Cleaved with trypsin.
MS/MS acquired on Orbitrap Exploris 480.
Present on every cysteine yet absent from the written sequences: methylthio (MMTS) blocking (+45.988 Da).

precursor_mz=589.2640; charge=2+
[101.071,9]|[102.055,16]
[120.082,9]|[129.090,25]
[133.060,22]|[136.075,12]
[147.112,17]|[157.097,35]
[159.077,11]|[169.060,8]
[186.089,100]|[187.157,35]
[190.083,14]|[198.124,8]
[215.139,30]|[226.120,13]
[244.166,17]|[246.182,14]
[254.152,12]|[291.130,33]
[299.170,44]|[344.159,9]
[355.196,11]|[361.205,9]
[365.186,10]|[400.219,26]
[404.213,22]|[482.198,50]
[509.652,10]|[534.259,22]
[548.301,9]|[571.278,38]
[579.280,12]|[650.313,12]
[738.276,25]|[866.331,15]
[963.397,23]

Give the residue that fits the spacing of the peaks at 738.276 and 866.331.
The difference is 128.055, which corresponds to glutamine (Q), residue mass 128.059.

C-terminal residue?
Lysine, written K.

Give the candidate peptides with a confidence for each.
#1 TLPQTCDEPK (prob. 99%)

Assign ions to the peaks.
- 147.11: y1+
- 244.17: y2+
- 738.28: y6+
- 866.33: y7+
- 963.40: y8+
- 482.20: y8++
- 215.14: b2+
- 355.20: y3-H2O+
- 101.07: imm(Q)
- 102.06: imm(E)